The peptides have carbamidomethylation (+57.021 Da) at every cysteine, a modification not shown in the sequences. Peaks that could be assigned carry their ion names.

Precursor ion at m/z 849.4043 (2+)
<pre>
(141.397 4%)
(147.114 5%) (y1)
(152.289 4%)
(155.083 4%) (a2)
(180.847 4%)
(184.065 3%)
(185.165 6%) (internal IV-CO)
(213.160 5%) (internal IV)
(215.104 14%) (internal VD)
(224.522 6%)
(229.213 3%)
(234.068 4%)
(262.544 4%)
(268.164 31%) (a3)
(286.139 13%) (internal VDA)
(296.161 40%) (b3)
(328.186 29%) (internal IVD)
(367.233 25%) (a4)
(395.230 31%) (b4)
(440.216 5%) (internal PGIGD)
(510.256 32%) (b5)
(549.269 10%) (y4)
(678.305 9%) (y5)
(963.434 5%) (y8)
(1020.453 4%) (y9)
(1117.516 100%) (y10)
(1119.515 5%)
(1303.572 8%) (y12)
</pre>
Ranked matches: {"[Gln->pyro-Glu]-QAIVDAPGIGDESWEK": 0.99}
Mods: cyclisation to pyroglutamate on the N-terminus
Chemical formula: C75H112N18O27
Mass error: -0.2 ppm
Intensity explained: 91%
Bonds covered: 9 of 15
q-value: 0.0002
Precursor neutral mass: 1696.794 Da
Residues the ladder does not order: Q1-I3, I9-D11, S13-E15

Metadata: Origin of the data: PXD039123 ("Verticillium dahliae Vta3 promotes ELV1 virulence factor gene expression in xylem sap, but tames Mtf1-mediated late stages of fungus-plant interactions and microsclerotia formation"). Organism(s): Verticillium dahliae JR2. Conditions of this sample: strain: JR2; material: mycelium; medium: potato dextrose medium; time: 5 days growth; extract: GFP-Trap pull-down eluate. Enzymatic digestion was performed using trypsin. The mass spectrometer used for acquisition was Q Exactive HF. Note that fragments of known charge are reported as if singly charged.